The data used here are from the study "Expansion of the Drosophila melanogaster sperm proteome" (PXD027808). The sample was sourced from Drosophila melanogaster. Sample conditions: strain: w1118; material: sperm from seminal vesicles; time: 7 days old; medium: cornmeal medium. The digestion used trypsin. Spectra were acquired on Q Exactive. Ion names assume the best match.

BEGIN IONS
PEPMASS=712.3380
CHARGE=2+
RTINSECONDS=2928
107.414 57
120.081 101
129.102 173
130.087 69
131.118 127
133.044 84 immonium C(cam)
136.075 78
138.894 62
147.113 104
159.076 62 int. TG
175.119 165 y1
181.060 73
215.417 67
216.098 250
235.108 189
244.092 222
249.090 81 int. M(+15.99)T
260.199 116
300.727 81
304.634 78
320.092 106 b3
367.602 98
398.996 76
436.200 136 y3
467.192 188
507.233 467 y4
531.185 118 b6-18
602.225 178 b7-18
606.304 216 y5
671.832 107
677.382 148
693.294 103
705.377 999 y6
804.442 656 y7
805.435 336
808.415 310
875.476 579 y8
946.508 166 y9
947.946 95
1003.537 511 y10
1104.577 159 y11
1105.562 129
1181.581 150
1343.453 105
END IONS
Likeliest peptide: GDM(+15.99)TGAAVVVATC(+57.02)R [high]
Modifications: oxidation on M3 and carbamidomethylation on C13
Chemical formula: C56H98N18O21S2
Bonds covered: 10 of 13
Precursor neutral mass: 1422.661 Da
Residues whose order the peaks leave open: G1-M3, T12-C13